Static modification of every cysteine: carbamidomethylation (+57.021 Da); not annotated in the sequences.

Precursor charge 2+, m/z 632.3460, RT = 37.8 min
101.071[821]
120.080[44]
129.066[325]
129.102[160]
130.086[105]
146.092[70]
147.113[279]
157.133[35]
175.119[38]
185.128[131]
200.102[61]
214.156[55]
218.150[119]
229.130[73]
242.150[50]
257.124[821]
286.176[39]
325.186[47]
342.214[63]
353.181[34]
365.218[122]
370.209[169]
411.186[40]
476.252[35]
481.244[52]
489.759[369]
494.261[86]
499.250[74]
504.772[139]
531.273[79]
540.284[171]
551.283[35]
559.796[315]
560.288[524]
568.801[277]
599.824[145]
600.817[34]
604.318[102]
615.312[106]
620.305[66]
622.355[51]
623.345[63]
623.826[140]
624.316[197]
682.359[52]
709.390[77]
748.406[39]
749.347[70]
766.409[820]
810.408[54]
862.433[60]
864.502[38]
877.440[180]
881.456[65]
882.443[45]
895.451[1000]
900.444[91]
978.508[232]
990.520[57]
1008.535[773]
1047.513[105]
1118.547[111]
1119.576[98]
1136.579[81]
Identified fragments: 175.12 is y1 +R, 682.36 is y5, 881.46 is y7 +AQ, 978.51 is y8 +P, 489.76 is y8^2, 540.28 is y9^2 +T, 185.13 is b2 +LA, 286.18 is b3 +T, 481.24 is y8-17^2, 531.27 is y9-18^2, 365.22 is b4-18, 157.13 is a2, 623.35 is prec-18^2, 623.83 is prec-17^2, 101.07 is imm. Q
Best hit: LATPAQQEHIR - 0.99
Modified residues: none | Chemical formula: C54H90N18O17 | Calculated monoisotopic mass: 1262.6731 Da | Precursor mass error: +3.4 ppm | Share of listed intensity explained: 22% | Protein: Uncharacterized protein (DW712_03585, A0A3E4KXQ3) | Residues: 112-122 | Protein's organism: Bacteroides intestinalis | Neutral mass: 1262.677 Da
Likely co-fragmented peptide: GAQLEGSKEFAK (2+, m/z 632.83): 129.07 is b2, 147.11 is y1, 218.15 is y2, 257.12 is b3, 370.21 is b4, 494.26 is y4, 499.25 is b5, 622.36 is y5, 709.39 is y6, 766.41 is y7, 895.45 is y8, 900.44 is b9, 1008.54 is y9, 1047.51 is b10, 1118.55 is b11

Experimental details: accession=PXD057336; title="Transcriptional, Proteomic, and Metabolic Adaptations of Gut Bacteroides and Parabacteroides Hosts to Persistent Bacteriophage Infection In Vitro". Proteolysis was carried out with trypsin. Peptides were fragmented with HCD and the spectra were recorded on Orbitrap Exploris 480.